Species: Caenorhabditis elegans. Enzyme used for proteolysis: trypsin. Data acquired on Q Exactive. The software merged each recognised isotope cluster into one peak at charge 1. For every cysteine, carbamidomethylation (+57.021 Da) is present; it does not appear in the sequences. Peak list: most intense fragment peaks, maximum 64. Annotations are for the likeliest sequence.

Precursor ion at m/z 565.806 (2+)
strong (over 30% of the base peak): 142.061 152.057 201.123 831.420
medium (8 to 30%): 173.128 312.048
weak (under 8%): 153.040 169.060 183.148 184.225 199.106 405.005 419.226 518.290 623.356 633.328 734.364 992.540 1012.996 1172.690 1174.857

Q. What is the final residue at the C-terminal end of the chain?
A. K, lysine.

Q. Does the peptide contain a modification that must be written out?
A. No, none to report.

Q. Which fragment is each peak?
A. a2 173.128; int PT 199.106; b2 201.123; y5 419.226; y6 518.290; y7 633.328; y8 734.364; y9 831.420

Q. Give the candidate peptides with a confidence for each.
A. SLVPTDVSGAGK (confidence 99%)

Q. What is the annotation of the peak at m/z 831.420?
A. Peak m/z 831.420 -> y9: the last 9 residues (PTDVSGAGK), charge 1+.

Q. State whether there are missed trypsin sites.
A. No site was missed.